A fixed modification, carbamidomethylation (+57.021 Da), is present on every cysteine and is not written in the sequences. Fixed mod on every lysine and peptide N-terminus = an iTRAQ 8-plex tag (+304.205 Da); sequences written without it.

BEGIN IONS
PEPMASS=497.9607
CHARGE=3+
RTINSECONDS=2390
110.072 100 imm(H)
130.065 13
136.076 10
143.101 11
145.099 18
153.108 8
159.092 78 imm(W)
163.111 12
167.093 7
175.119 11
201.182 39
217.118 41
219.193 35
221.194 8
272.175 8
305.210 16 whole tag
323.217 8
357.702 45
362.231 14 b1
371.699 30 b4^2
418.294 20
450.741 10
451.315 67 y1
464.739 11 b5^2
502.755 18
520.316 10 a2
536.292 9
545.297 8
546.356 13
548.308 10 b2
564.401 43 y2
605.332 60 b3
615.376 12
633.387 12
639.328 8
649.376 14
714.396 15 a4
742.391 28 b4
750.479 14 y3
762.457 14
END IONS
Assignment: GWGHWLK (0.99)
Chemical formula: C58[13C]14H106N18[15N]2O14
Bond coverage: 6 of 6
Protein match: Major facilitator superfamily associated domain-containing protein (C7M84_001286, A0A423TU78)
Protein's organism: Penaeus vannamei
Observed mass: 1490.860 Da

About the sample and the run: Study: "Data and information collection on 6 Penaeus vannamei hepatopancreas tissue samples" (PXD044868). Material from Penaeus vannamei was analysed. The sample: material: hepatopancreas; treatment: white spot syndrome virus infection; time: 12 h post infection. The protease here was trypsin. The mass spectrometer used for acquisition was Q Exactive HF.